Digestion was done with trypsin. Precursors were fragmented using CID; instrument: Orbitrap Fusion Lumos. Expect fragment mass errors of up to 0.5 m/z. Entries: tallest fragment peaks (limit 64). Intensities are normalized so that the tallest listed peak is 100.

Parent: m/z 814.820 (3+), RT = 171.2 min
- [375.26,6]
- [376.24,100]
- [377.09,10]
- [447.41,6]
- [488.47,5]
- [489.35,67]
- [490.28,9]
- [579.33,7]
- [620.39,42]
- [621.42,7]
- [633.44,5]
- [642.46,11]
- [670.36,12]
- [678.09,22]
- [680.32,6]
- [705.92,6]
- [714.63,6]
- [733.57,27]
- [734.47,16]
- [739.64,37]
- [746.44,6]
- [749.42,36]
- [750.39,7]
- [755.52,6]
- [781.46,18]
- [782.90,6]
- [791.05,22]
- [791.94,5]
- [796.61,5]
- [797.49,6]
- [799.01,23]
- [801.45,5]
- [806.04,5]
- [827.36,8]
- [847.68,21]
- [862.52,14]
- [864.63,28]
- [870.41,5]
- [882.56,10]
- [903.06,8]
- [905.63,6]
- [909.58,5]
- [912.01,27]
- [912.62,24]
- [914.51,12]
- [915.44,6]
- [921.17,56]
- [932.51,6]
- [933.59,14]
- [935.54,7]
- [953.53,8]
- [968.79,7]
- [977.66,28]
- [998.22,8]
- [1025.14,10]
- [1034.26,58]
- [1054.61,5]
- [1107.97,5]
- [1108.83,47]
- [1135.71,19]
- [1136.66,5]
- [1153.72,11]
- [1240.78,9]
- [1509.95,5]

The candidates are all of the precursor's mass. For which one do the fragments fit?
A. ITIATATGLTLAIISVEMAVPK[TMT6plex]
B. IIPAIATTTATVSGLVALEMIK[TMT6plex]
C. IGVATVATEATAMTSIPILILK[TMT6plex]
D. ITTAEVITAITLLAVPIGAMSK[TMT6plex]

B: IIPAIATTTATVSGLVALEMIK[TMT6plex].

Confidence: confident, 99%
Fragment ions:
m/z 376.24: y(1)
m/z 489.35: y(2)
m/z 620.39: y(3)
m/z 749.42: y(4)
m/z 375.26: y(4)^2
m/z 862.52: y(5)
m/z 933.59: y(6)
m/z 932.51: y(16)^2
m/z 1108.83: y(20)^2
m/z 579.33: b(6)
m/z 680.32: b(7)
m/z 781.46: b(8)
m/z 882.56: b(9)
m/z 953.53: b(10)
m/z 1054.61: b(11)
m/z 1153.72: b(12)
m/z 1240.78: b(13)
m/z 705.92: b(15)^2
m/z 1509.95: b(16)
m/z 755.52: b(16)^2
m/z 791.05: b(17)^2
m/z 847.68: b(18)^2
m/z 912.01: b(19)^2
m/z 977.66: b(20)^2
m/z 1034.26: b(21)^2
m/z 935.54: b(10)-H2O
m/z 1135.71: b(12)-H2O
m/z 746.44: b(16)-H2O^2
m/z 903.06: b(19)-H2O^2
m/z 377.09: y(1) M+1
m/z 621.42: y(3) M+1
m/z 750.39: y(4) M+1
m/z 1136.66: b(12)-H2O M+1